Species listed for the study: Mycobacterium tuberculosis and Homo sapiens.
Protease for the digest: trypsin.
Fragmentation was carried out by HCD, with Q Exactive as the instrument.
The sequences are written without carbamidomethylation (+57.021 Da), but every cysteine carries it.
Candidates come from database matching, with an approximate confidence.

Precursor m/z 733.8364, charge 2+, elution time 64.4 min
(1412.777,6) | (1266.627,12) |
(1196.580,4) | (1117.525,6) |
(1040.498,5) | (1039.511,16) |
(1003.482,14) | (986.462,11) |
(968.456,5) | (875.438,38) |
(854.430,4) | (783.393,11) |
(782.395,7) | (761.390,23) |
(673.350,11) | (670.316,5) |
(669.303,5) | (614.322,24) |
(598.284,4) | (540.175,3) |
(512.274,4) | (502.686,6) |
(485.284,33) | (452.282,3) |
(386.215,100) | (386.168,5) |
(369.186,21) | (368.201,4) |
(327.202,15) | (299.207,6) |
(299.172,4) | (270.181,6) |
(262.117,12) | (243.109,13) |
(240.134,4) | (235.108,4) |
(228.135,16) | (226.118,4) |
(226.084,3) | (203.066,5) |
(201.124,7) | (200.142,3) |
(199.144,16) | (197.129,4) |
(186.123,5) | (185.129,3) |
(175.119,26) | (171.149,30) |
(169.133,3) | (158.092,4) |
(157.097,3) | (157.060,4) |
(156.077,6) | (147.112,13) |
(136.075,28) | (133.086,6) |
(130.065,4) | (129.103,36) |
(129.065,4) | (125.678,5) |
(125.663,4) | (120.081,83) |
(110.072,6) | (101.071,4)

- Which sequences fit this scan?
  - SDFNQNFEVPNR	very strong

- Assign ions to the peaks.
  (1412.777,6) none | (1266.627,12) none |
(1196.580,4) none | (1117.525,6) y9 |
(1040.498,5) none | (1039.511,16) none |
(1003.482,14) y8 | (986.462,11) y8-NH3 |
(968.456,5) none | (875.438,38) y7 |
(854.430,4) none | (783.393,11) none |
(782.395,7) none | (761.390,23) y6 |
(673.350,11) none | (670.316,5) none |
(669.303,5) none | (614.322,24) y5 |
(598.284,4) none | (540.175,3) none |
(512.274,4) none | (502.686,6) none |
(485.284,33) y4 | (452.282,3) none |
(386.215,100) y3 | (386.168,5) none |
(369.186,21) y3-NH3 | (368.201,4) y3-H2O |
(327.202,15) none | (299.207,6) none |
(299.172,4) none | (270.181,6) none |
(262.117,12) internal-FN | (243.109,13) internal-NQ |
(240.134,4) none | (235.108,4) none |
(228.135,16) none | (226.118,4) none |
(226.084,3) none | (203.066,5) b2 |
(201.124,7) none | (200.142,3) none |
(199.144,16) none | (197.129,4) internal-VP |
(186.123,5) none | (185.129,3) none |
(175.119,26) y1 | (171.149,30) none |
(169.133,3) internal-VP-CO | (158.092,4) y1-NH3 |
(157.097,3) none | (157.060,4) none |
(156.077,6) none | (147.112,13) none |
(136.075,28) none | (133.086,6) none |
(130.065,4) none | (129.103,36) none |
(129.065,4) none | (125.678,5) none |
(125.663,4) none | (120.081,83) F immonium |
(110.072,6) none | (101.071,4) Q immonium

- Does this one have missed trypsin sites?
  Missed cleavages: none.

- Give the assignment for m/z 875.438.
  At m/z 875.438: y7, corresponding to the last 7 residues (NFEVPNR), charge 1+.